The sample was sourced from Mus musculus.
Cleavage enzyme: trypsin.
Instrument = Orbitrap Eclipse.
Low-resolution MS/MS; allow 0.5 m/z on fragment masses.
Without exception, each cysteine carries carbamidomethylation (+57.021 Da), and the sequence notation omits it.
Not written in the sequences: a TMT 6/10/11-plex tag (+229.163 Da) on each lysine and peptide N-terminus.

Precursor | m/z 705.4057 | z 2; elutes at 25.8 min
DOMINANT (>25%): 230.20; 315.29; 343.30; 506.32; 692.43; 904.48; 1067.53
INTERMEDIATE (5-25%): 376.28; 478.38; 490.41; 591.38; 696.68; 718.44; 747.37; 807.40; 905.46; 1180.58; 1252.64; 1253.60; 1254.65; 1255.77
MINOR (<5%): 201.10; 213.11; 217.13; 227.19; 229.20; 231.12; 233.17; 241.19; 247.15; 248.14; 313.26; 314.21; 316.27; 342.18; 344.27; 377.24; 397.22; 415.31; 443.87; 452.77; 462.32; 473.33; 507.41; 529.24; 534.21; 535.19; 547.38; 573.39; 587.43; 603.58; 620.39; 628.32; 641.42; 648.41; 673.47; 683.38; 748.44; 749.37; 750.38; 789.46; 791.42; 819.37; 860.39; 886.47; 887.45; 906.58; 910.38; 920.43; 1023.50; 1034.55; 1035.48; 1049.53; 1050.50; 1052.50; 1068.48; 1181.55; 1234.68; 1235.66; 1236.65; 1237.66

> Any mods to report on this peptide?
No, nothing to report.

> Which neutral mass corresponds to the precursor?
(m/z − 1.00728) × 2 = 1408.797 Da.

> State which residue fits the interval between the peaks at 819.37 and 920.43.
The gap equals 101.06 and corresponds to threonine (T), which has a residue mass of 101.05.

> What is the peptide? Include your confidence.
LYPDTTNK
Match confidence: 99%

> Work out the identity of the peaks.
b1+ at 343.30; y6+ at 904.48; b2+ at 506.32; a1+ at 315.29; y4+ at 692.43; y7+ at 1067.53; b4+ at 718.44; a2+ at 478.38; y1+ at 376.28; y2+ at 490.41; y3+ at 591.38; y5+ at 807.40; y6+ isotope at 905.46; b7+ at 1034.55; y2-NH3+ at 473.33; b6+ at 920.43; b2+ isotope at 507.41; y6++ at 452.77; y6-NH3+ at 887.45; y7+ isotope at 1068.48; y6-H2O+ at 886.47; y7-H2O+ at 1049.53; b7+ isotope at 1035.48; b5+ at 819.37; y1+ isotope at 377.24

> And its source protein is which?
Clarin-3 (Clrn3, Q8BHH8), residues 164 to 171.

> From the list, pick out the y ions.
y1, y2, y3, y4, y5, y6 and y7.

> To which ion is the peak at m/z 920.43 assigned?
m/z 920.43, ion b6+, the first 6 residues (LYPDTT), charge 1+.